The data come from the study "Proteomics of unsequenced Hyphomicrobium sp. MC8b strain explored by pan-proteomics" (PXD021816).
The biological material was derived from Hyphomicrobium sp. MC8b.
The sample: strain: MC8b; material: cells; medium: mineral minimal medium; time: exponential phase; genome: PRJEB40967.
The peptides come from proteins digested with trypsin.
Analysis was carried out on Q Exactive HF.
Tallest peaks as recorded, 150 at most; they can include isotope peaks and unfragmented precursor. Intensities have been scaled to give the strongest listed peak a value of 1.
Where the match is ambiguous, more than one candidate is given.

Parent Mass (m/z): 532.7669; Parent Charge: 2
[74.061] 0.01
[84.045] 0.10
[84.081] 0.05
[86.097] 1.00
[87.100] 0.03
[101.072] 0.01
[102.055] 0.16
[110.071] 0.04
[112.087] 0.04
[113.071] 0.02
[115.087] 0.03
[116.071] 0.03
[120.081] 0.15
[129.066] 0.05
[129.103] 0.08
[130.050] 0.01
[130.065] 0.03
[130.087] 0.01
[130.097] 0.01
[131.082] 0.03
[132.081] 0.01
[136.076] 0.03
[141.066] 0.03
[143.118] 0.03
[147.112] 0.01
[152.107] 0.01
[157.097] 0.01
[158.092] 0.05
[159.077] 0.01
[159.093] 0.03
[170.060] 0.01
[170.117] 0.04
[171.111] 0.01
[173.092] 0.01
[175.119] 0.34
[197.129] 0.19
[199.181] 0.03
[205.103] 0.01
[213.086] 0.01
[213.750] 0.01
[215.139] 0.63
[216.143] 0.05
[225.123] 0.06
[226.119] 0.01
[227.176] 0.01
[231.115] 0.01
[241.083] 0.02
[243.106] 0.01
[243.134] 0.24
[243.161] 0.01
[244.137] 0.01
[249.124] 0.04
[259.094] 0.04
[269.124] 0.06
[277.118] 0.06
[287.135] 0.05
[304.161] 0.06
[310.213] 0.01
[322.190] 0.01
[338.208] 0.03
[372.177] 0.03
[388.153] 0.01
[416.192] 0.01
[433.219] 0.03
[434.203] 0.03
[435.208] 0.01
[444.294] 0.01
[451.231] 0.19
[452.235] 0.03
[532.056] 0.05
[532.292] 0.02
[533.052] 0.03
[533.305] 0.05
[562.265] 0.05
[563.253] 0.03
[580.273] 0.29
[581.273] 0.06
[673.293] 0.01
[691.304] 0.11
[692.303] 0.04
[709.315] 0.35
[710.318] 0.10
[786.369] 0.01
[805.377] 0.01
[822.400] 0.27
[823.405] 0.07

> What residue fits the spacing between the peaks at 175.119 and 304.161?
With a residue mass of 129.043, glutamate (E) matches the gap of 129.042.

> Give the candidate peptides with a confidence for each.
ELLEEFER (0.99)

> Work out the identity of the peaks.
84.045 (E-H2O immonium) | 86.097 (L/I immonium) | 87.100 (L/I immonium M+1) | 102.055 (a1) | 112.087 (R-NH3 immonium) | 120.081 (F immonium) | 158.092 (y1-NH3) | 175.119 (y1) | 199.181 (int LL-CO) | 215.139 (a2) | 216.143 (a2 M+1) | 225.123 (b2-H2O) | 227.176 (int LL) | 241.083 (int EE-H2O) | 243.134 (b2) | 244.137 (b2 M+1) | 249.124 (int EF-CO) | 259.094 (int EE) | 277.118 (int EF) | 287.135 (y2-NH3) | 304.161 (y2) | 338.208 (b3-H2O) | 372.177 (int LEE) | 433.219 (y3-H2O) | 434.203 (y3-NH3) | 435.208 (y3-NH3 M+1) | 451.231 (y3) | 452.235 (y3 M+1) | 562.265 (y4-H2O) | 580.273 (y4) | 581.273 (y4 M+1) | 691.304 (y5-H2O) | 692.303 (y5-H2O M+1) | 709.315 (y5) | 710.318 (y5 M+1) | 805.377 (y6-NH3) | 822.400 (y6) | 823.405 (y6 M+1)